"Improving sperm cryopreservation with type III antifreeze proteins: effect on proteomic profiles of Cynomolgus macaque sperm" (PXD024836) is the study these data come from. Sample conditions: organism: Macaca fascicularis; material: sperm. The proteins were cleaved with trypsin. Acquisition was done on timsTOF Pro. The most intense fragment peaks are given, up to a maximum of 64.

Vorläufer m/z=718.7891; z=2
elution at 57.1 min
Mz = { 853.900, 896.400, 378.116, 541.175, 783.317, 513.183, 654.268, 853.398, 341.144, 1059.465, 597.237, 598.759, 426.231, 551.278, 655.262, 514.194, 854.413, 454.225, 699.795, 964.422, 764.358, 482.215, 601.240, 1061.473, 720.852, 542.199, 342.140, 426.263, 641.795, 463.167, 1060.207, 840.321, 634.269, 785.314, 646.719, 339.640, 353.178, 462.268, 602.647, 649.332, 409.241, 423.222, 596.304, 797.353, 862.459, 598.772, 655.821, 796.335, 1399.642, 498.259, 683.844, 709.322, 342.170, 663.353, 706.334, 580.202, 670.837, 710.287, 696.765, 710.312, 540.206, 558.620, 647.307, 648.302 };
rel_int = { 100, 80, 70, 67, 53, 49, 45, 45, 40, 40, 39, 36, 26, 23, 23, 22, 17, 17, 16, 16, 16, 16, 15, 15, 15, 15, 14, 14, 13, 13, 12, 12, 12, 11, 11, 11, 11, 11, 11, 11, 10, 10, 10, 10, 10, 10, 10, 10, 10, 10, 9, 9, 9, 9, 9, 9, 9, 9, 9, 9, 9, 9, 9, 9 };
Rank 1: C(+39.99)PHYLWDC(+57.02)FR
Est. probability: 0.75
Marked peaks: 378.116 [b3], 482.215 [y3], 541.175 [b4], 597.237 [y4], 598.772 [y8²⁺], 654.268 [b5], 710.287 [parent-NH3²⁺], 783.317 [y5], 896.400 [y6], 1059.465 [y7]